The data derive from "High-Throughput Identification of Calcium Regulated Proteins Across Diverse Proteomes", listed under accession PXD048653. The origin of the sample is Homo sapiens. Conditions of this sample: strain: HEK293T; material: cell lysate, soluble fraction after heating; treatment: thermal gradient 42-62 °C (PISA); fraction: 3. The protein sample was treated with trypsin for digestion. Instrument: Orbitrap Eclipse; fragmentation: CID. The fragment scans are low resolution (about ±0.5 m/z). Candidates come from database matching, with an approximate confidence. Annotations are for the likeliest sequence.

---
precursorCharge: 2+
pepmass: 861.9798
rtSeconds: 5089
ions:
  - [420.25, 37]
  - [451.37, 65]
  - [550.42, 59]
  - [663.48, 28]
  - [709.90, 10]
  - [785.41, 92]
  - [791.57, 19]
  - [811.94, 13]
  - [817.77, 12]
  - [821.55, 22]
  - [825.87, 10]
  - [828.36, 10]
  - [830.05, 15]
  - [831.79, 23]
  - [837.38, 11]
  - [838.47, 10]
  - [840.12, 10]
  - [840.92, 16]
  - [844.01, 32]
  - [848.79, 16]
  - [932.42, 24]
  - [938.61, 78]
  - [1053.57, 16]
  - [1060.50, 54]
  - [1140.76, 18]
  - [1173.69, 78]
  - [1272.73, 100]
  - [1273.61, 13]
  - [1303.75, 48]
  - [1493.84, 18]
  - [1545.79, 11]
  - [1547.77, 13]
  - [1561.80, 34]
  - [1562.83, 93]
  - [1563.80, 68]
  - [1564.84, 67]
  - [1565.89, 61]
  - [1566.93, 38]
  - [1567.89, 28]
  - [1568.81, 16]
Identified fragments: 420.25 -> b1+; 451.37 -> y1+; 550.42 -> y2+; 663.48 -> y3+; 785.41 -> b4+; 791.57 -> y4+; 932.42 -> b5+; 938.61 -> y5+; 1053.57 -> y6+; 1060.50 -> b6+; 1140.76 -> y7+; 1173.69 -> b7+; 1272.73 -> b8+; 1273.61 -> b8+ 13C; 1303.75 -> y8+
Peptide: [TMTpro]-DYSDFQIVK[TMTpro] [secure]
Modified residues: a TMTpro tag on the N-terminus and a TMTpro tag on K9 | Calculated monoisotopic mass: 1721.9485 Da | Precursor error: -2.0 ppm | Matched intensity: 53% | Protein's organism: Homo sapiens | Cleavage: one end was not made by the enzyme | Order not fixed by the main ion series: none